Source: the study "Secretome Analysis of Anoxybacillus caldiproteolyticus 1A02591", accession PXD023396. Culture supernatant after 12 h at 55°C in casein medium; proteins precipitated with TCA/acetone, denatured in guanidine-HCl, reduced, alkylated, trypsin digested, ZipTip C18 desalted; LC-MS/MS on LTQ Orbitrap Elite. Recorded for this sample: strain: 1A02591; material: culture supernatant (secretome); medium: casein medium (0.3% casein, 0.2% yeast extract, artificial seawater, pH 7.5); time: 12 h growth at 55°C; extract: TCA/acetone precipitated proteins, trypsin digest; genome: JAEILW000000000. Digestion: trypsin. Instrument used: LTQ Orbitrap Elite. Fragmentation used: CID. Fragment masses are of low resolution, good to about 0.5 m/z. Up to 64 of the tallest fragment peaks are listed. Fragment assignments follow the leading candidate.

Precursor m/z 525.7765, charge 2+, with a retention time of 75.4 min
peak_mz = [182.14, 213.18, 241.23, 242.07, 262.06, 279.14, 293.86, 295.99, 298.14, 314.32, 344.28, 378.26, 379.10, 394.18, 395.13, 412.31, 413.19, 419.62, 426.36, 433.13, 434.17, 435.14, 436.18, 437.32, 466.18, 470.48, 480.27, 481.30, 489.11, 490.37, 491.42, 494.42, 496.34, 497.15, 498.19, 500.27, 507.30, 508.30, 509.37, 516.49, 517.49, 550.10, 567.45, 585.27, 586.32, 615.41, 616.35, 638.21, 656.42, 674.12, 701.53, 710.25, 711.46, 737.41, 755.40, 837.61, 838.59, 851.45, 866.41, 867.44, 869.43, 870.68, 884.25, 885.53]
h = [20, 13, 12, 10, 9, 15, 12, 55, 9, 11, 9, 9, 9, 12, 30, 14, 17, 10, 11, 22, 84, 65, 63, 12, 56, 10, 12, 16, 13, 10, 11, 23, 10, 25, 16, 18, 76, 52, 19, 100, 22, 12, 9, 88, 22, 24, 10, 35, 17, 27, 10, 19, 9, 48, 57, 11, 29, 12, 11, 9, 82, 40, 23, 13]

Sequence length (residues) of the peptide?
A total of 10 residues.

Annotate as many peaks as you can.
182.14 y1, 295.99 y2, 395.13 y3, 466.18 y4, 638.21 y6, 213.18 b2, 413.19 b4, 585.27 b6, 755.40 b8, 869.43 b9, 851.45 b9-H2O, 737.41 y7 or b8-H2O, 516.49 precursor-H2O++, 586.32 b6 iso1

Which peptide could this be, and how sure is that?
{"IVTVGDAVNY": "high"}

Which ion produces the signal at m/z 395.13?
Ion y3 is the peak at m/z 395.13: the last 3 residues (VNY), charge 1+.

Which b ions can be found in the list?
b2, b4, b6, b8 and b9.

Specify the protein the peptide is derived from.
Acyl carrier protein (acpP, A0A7V9Z4R8), residues 63 to 72.

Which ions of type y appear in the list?
y1, y2, y3, y4 and y6.